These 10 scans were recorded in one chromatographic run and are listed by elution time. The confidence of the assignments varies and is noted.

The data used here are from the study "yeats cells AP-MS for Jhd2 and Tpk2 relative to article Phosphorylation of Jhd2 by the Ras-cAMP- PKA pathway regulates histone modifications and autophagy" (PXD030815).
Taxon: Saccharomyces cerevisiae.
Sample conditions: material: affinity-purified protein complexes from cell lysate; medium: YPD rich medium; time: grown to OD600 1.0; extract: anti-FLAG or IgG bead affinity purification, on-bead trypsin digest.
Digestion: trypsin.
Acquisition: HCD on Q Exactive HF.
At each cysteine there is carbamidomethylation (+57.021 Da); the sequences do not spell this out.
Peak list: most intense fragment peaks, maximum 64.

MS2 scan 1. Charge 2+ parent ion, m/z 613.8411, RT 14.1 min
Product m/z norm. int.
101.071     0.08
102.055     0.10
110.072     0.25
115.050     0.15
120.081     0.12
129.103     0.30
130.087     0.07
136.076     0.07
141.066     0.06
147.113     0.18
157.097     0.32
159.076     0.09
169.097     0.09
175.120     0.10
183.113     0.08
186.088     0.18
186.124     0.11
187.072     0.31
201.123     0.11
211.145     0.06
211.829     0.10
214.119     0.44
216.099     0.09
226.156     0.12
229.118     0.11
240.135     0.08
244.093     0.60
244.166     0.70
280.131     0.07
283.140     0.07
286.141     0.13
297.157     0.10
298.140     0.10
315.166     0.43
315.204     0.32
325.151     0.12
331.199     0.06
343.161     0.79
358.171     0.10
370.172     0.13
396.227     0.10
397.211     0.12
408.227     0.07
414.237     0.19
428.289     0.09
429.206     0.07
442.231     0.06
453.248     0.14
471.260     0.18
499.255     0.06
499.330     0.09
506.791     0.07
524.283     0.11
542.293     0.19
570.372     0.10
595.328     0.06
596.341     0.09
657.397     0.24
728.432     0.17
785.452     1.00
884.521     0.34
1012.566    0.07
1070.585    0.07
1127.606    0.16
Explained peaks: imm. E = 102.055, internal-GG = 115.050, a2 = 129.103, y1-17 = 130.087, internal-AS-18 = 141.066, y1 = 147.113, b2 = 157.097, internal-AS = 159.076, internal-AP = 169.097, a3 = 186.124, internal-GE = 187.072, internal-EV-28 = 201.123, b3 = 214.119, internal-GAS = 216.099, y2-18 = 226.156, internal-EV = 229.118, internal-GGE = 244.093, y2 = 244.166, internal-GEV = 286.141, a4 = 315.166, y3 = 315.204, b4-18 = 325.151, b4 = 343.161, a5 = 414.237, y4 = 428.289, b5 = 442.231, a6 = 471.260, b6 = 499.255, y7 = 657.397, y8 = 728.432, y9 = 785.452, y10 = 884.521, y12 = 1070.585, y13 = 1127.606
Peptide call: VGGEVGASAALAPK - very strong, 99%
Theoretical neutral mass: 1225.6667 Da | Matched intensity: 73% | Bonds covered: 11 of 13 | Residues the ladder does not order: S8-A10

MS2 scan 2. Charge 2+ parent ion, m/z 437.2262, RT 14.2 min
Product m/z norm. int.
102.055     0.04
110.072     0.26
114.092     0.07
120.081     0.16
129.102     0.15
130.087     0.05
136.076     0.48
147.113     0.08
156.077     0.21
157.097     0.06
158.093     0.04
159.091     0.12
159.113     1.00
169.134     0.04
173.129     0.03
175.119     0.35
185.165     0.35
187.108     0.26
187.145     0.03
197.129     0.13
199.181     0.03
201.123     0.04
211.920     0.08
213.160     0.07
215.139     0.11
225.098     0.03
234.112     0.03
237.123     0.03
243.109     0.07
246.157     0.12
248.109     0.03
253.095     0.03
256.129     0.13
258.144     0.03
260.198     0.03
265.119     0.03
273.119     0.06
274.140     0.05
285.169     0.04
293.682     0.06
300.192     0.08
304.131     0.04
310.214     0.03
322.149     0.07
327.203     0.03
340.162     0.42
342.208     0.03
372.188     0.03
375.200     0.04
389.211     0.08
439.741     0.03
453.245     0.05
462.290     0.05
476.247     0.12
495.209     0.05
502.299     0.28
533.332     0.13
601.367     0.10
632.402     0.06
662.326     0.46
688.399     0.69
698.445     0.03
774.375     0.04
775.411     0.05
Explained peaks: imm. H = 110.072, a2 = 129.102, imm. Y = 136.076, y1 = 156.077, b2 = 157.097, y2-18 = 225.098, y2 = 243.109, y3-18 = 322.149, y3 = 340.162, y4 = 453.245, y7 = 774.375
Peptide call: VGYTLPSH - strong, 90%
Theoretical neutral mass: 872.4392 Da | Matched intensity: 23% | Bonds covered: 6 of 7 | Residues the ladder does not order: Y3-T4

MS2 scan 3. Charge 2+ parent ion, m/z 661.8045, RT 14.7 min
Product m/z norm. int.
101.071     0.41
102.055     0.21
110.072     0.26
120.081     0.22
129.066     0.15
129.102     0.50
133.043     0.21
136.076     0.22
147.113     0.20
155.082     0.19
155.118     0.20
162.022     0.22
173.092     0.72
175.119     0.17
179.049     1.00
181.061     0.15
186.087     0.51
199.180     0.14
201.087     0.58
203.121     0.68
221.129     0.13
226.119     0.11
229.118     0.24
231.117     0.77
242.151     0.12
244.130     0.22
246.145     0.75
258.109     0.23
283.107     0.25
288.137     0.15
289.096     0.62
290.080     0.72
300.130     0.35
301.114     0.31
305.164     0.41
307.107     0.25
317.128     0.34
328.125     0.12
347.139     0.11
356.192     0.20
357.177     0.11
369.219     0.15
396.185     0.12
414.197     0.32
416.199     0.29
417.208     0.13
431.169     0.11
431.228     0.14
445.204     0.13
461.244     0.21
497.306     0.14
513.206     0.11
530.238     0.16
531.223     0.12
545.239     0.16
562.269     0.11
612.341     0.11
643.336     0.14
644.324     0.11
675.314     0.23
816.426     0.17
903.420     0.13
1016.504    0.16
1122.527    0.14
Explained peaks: imm. Q = 101.071, imm. E = 102.055, imm. F = 120.081, imm. C(cam) = 133.043, a2 = 173.092, y1 = 179.049, b2 = 201.087, b3 = 258.109, y2-18 = 289.096, y2-17 = 290.080, y2 = 307.107, y6 = 675.314, b9 = 903.420, b10 = 1016.504, y10 = 1122.527
Peptide call: AEGFDKPTGIQC - very strong, 99%
Theoretical neutral mass: 1321.5973 Da | Matched intensity: 34% | Bonds covered: 6 of 11 | Residues the ladder does not order: A1-E2, F4-K6, P7-G9

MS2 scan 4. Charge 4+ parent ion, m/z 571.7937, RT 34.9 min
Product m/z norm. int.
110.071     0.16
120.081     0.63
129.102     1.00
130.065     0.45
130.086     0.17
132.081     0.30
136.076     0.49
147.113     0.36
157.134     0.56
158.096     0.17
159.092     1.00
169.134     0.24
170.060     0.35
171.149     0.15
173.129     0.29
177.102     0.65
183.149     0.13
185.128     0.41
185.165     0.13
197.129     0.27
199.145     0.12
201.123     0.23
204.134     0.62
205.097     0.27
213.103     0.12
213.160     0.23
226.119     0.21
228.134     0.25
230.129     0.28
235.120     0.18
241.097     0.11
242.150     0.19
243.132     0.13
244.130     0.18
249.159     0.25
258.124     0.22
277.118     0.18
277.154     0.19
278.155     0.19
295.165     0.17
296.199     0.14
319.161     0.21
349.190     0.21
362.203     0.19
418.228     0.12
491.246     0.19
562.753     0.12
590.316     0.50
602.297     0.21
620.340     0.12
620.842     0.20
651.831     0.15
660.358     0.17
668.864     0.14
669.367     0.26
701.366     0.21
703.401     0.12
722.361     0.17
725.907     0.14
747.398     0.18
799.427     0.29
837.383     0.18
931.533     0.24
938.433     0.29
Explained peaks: y1-18 = 129.102, y1-17 = 130.086, y1 = 147.113, imm. W = 159.092, y2 = 204.134, a2 = 230.129, b2 = 258.124, internal-PVV = 296.199, y3 = 319.161, y4 = 418.228, y11^2+ = 602.297, y12^2+ = 651.831, y6 = 660.358, y13^2+ = 701.366, y15^2+ = 799.427
Peptide call: WAWDKPVVVNGEDKEIVDGK - very strong, 99%
Theoretical neutral mass: 2283.1535 Da | Matched intensity: 30% | Bonds covered: 10 of 19 | Residues the ladder does not order: W1-A2, W3-K5, P6-V7, N10-K14, E15-I16

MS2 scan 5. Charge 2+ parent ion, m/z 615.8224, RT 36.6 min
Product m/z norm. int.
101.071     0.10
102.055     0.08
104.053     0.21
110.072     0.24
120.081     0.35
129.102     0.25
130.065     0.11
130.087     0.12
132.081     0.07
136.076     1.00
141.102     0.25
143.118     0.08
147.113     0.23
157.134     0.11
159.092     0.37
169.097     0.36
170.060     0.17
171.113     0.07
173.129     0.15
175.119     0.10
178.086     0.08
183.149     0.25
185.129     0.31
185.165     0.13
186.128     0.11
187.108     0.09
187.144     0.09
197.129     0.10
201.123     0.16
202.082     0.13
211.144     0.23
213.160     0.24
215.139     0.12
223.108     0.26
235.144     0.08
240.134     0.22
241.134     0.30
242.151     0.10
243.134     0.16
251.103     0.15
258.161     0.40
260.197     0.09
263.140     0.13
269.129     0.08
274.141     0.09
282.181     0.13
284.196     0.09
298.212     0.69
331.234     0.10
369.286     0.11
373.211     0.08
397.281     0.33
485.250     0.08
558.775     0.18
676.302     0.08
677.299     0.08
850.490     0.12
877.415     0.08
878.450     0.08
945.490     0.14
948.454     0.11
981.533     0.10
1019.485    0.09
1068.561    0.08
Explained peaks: imm. E = 102.055, y1-18 = 129.102, y1-17 = 130.087, y1 = 147.113, imm. W = 159.092, a2 = 258.161, y2 = 260.197, y3 = 331.234, y8 = 945.490
Peptide call: WVENELEALK - moderate, 80% / another sequence or form - very weak, 20%

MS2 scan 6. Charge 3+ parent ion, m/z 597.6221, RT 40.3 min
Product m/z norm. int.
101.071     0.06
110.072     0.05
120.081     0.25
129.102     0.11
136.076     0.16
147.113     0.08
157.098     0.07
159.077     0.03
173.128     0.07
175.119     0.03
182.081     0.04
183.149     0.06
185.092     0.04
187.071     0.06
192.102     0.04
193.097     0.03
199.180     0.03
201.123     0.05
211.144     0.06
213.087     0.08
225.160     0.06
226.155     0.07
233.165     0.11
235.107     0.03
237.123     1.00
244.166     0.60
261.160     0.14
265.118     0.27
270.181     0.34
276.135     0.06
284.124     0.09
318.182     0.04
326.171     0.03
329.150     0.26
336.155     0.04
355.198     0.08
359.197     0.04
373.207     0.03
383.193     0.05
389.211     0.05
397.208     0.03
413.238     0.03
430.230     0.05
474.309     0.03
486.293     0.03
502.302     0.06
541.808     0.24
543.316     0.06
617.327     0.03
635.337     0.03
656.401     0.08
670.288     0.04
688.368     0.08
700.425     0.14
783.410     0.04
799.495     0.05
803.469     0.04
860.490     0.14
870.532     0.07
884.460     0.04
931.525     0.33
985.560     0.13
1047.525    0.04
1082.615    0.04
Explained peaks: imm. H = 110.072, imm. Y = 136.076, a2 = 159.077, y1 = 175.119, b2 = 187.071, y7 = 783.410, y8 = 884.460, y9 = 1047.525
Peptide call: ADSLEDIYTSAHEAIR - weak, 60% / another sequence or form - weak, 40%

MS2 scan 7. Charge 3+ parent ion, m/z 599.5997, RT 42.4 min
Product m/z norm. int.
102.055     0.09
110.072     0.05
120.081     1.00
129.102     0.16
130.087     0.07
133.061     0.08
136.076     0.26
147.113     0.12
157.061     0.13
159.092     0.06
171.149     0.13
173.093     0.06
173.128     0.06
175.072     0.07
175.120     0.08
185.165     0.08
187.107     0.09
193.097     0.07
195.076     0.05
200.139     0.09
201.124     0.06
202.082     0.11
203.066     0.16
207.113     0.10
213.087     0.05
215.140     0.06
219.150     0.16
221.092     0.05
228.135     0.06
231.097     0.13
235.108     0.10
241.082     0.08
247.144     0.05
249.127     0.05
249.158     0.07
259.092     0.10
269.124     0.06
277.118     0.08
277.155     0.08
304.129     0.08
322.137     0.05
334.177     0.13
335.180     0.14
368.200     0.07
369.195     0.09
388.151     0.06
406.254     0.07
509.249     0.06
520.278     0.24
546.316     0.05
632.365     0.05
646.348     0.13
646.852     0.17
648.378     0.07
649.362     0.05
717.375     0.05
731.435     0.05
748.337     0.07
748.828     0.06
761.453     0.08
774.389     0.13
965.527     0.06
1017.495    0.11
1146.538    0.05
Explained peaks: imm. E = 102.055, imm. H = 110.072, imm. F = 120.081, imm. Y = 136.076, imm. W = 159.092, a2 = 175.072, y1 = 175.120, b2 = 203.066, y8^2+ = 509.249, y5 = 717.375, y12^2+ = 748.337, y6 = 774.389, y8 = 1017.495, y9 = 1146.538
Peptide call: SDVSDFEGWGHEYIR - strong, 90%
Theoretical neutral mass: 1795.7802 Da | Matched intensity: 34% | Bonds covered: 7 of 14 | Residues the ladder does not order: S1-D2, S4-F6, G8-W9, H11-I14

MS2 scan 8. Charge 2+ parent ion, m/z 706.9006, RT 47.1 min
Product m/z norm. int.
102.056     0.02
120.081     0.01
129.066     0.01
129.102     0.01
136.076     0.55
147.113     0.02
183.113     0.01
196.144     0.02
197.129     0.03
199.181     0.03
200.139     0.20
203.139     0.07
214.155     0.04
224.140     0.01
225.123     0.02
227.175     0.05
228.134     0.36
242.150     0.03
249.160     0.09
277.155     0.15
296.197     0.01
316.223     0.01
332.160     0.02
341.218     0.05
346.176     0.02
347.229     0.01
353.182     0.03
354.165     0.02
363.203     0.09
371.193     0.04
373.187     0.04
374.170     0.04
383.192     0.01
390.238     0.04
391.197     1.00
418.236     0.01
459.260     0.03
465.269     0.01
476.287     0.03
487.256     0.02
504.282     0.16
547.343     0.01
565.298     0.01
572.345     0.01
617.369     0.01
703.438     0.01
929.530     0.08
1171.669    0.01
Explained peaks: imm. E = 102.056, y1-18 = 129.102, y1 = 147.113, a2 = 214.155, b2-18 = 224.140, b2-17 = 225.123, b2 = 242.150, y3 = 347.229, b3-18 = 353.182, b3-17 = 354.165, b3 = 371.193, y9^2+ = 465.269, y5 = 547.343, y7 = 703.438, y9 = 929.530
Peptide call: QIEIPEGVTVSIK - strong, 90%
Theoretical neutral mass: 1411.7922 Da | Matched intensity: 10% | Bonds covered: 7 of 12 | Residues the ladder does not order: Q1-I2, P5-E6, G7-V8, T9-V10, S11-I12

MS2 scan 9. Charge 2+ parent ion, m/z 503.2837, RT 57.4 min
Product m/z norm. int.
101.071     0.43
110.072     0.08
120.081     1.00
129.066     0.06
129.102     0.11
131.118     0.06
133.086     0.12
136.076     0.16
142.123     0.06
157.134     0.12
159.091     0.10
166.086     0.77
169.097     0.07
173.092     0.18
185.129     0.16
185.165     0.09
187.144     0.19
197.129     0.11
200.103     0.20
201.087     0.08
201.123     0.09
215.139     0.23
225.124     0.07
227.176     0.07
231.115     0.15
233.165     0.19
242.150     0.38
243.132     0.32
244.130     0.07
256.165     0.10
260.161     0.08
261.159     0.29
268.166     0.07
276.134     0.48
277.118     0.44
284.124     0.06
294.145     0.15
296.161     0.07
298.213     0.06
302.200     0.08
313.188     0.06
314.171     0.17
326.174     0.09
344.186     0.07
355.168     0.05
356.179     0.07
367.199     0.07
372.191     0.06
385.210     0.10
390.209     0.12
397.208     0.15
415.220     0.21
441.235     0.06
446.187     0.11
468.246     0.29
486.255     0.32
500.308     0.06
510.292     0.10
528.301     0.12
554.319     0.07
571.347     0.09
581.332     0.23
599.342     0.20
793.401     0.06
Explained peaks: imm. Q = 101.071, imm. F = 120.081, y1 = 166.086, a2 = 187.144, b2-18 = 197.129, b2 = 215.139, internal-ALA = 256.165, y2-18 = 276.134, y2-17 = 277.118, y2 = 294.145, internal-EAL-18 = 296.161, internal-LAI = 298.213, internal-AIQ = 313.188, internal-EAL = 314.171, b3-18 = 326.174, b3 = 344.186, internal-EALA = 385.210, y3-17 = 390.209, b4-18 = 397.208, b4 = 415.220, a5 = 500.308, b5-18 = 510.292, b5 = 528.301, a6 = 571.347, b6-18 = 581.332, b6 = 599.342
Peptide call: LTEALAIQF - very strong, 99%
Theoretical neutral mass: 1004.5542 Da | Matched intensity: 55% | Bonds covered: 7 of 8 | Residues the ladder does not order: L1-T2

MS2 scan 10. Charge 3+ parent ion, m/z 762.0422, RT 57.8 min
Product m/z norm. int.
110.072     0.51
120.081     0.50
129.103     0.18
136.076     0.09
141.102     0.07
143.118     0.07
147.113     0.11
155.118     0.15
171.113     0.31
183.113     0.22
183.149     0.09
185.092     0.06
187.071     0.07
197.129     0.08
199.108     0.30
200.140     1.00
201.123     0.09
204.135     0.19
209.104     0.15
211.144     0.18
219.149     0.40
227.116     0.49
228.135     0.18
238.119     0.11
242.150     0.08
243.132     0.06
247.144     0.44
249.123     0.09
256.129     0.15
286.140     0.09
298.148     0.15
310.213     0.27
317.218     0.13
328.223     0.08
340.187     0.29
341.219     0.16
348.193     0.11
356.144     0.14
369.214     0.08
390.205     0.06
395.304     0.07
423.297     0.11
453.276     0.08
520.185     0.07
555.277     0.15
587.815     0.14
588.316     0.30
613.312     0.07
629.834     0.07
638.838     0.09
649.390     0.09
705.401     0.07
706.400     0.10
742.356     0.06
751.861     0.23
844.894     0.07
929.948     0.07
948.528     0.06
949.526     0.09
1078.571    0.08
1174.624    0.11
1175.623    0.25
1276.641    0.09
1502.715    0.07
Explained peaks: imm. H = 110.072, imm. F = 120.081, a2 = 200.140, y2-18 = 209.104, y2 = 227.116, b2 = 228.135, internal-PTG-18 = 238.119, internal-PTG = 256.129, y3 = 298.148, internal-LPTG = 369.214, internal-PCFD = 520.185, internal-PTGLGE = 555.277, y6 = 613.312, y7 = 742.356, y13^2+ = 751.861, y15^2+ = 844.894, y17^2+ = 929.948, y13 = 1502.715
Peptide call: NLPTGLGEPCFDKLEAMLAHA - strong, 90%
Theoretical neutral mass: 2283.1028 Da | Matched intensity: 39% | Bonds covered: 8 of 20 | Residues the ladder does not order: N1-L2, P3-T4, G5-L6, G7-E8, P9-L14, A16-L18, H20-A21